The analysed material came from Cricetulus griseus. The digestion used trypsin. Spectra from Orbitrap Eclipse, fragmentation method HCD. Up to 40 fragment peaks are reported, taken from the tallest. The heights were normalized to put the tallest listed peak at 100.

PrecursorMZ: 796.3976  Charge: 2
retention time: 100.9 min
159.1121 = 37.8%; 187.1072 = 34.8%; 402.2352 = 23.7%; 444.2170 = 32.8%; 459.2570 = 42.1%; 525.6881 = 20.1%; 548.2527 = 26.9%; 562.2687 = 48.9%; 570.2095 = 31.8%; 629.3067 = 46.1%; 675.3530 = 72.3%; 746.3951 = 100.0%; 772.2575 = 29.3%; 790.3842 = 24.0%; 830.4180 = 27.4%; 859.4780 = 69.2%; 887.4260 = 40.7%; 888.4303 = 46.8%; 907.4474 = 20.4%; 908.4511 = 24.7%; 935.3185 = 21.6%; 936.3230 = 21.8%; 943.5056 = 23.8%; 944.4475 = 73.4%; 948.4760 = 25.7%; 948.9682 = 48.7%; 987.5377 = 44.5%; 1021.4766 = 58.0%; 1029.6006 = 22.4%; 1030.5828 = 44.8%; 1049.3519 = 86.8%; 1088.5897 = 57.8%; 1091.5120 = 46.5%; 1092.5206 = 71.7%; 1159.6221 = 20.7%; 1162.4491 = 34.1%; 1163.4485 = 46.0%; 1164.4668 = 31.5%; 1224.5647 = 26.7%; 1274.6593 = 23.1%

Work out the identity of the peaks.
ion	m/z
y7	746.3951
y6	675.3530
y8	859.4780
y10	1088.5897
y9	987.5377
a2	159.1121
b2	187.1072
y12	1274.6593
y11	1159.6221

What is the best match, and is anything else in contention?
1. SVMDATQIAGLNCLR - 0.99

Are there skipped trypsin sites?
Missed sites: 0.

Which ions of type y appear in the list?
y6, y7, y8, y9, y10, y11 and y12.

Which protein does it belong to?
Heat shock 70 kDa protein 4 (Hspa4, A0A9J7JVZ4), residues 155 to 169; number of other genes with the same peptide: 2.

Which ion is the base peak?
The ion y7 gives the peak at m/z 746.3951; it corresponds to the last 7 residues (AGLNCLR), charge 1+.